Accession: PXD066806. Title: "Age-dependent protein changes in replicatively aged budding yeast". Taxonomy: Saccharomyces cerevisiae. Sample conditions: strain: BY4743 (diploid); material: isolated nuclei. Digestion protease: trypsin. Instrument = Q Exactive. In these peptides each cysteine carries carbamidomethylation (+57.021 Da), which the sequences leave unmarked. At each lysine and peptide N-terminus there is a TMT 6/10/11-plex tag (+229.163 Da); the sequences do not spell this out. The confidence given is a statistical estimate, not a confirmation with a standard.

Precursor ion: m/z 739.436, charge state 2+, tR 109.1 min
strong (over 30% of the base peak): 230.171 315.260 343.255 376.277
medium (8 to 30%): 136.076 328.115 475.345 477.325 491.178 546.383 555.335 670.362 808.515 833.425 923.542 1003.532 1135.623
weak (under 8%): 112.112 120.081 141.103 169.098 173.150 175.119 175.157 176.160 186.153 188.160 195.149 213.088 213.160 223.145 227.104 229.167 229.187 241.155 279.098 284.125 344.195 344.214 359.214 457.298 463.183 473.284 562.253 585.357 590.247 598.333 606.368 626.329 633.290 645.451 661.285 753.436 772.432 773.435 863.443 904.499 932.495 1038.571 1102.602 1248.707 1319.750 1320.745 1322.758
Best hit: LPDDYVAVK, probability 0.99
Elemental formula: C63[13C]8H114N12[15N]2O19 | Share of listed intensity explained: 72% | Bond coverage: 8 of 8 | Protein's organism: Saccharomyces cerevisiae
Explained peaks:
  376.277 y1
  475.345 y2
  546.383 y3
  645.451 y4
  808.515 y5
  923.542 y6
  1038.571 y7
  1135.623 y8
  343.255 b1
  555.335 b3
  670.362 b4
  833.425 b5
  932.495 b6
  1003.532 b7
  1102.602 b8
  315.260 a1
  904.499 a6
  213.088 int. PD
  279.098 int. DY
  328.115 int. PDD
  491.178 int. PDDY
  590.247 int. PDDYV
  661.285 int. PDDYVA
  136.076 Imm-Y
  230.171 tag ion